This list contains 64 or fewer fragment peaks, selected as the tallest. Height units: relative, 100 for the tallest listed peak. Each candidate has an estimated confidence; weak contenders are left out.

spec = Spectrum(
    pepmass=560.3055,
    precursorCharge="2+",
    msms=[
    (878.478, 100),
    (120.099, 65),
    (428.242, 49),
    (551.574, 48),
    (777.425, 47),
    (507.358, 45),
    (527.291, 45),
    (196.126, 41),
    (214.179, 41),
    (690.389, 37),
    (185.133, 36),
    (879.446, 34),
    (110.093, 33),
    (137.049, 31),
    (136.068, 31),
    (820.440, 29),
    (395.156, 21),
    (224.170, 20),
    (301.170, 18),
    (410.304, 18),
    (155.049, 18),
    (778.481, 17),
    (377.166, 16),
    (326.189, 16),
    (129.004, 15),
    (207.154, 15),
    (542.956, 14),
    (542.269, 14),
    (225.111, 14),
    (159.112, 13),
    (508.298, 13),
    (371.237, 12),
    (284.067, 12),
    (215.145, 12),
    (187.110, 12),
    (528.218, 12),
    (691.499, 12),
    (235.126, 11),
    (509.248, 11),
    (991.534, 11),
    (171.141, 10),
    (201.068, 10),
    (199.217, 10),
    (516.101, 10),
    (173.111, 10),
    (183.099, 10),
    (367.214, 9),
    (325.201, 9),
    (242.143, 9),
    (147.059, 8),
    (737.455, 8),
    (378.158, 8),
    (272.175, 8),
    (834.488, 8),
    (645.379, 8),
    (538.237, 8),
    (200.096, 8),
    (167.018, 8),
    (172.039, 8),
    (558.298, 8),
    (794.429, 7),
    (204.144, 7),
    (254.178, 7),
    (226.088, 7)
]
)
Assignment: QLTSYVGSVR(+10)
Confidence: very high, 99%
Close rivals: none
Mass error: +0.5 ppm
Cleavages seen: 7 of 9
Protein match: Nuclear pore complex protein Nup107 (NUP107, P57740)
Taxon: Homo sapiens
Neutral mass: 1118.596 Da
Order taken from the database: Y5-V6, S8-V9
Annotated peaks:
- 185.13: y1
- 371.24: y3
- 428.24: y4
- 690.39: y6
- 777.43: y7
- 878.48: y8
- 991.53: y9
- 242.14: b2
- 325.20: b3-H2O

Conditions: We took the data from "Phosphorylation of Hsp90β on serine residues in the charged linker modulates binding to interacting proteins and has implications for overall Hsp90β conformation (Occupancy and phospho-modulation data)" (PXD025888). Material from Homo sapiens was analysed. Hsp90β immunopurified, SDS-PAGE, trypsin/LysC digestion, SILAC heavy reference mixed 1:1; or miST digestion with TiO2 phosphopeptide enrichment. Orbitrap Fusion, nanoLC C18, PRM or DDA. The instrument used was Orbitrap Fusion.